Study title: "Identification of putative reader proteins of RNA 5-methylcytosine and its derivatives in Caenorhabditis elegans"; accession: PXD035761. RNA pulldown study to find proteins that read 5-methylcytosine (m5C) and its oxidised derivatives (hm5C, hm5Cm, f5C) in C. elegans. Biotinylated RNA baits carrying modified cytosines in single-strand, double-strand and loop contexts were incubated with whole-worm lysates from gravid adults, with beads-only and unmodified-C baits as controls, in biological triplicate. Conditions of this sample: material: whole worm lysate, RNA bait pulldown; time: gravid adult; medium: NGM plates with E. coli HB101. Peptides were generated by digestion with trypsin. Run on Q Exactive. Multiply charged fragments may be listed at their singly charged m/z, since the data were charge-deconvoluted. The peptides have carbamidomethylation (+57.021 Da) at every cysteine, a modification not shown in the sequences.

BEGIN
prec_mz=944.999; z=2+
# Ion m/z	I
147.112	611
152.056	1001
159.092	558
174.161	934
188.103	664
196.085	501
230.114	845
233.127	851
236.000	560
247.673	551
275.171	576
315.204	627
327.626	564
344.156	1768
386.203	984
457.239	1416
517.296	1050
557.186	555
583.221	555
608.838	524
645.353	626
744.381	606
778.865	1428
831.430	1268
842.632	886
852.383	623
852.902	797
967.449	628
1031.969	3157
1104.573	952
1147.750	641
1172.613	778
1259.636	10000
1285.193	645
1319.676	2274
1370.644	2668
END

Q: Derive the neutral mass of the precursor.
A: The expression (m/z − 1.00728) × 2 evaluates to 1887.983 Da.

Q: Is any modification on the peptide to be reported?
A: No, none.

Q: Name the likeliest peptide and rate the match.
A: NTQLLFNNIWQLEQK
Conf.: almost certain

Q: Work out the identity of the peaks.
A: y10 at 1319.676, b3 at 344.156, b4 at 457.239, b7 at 831.430, y4 at 517.296, y3-H2O at 386.203, y9 at 1172.613, a2 at 188.103, y5 at 645.353, y1 at 147.112, y2 at 275.171, immonium W at 159.092

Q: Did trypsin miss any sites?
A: None present.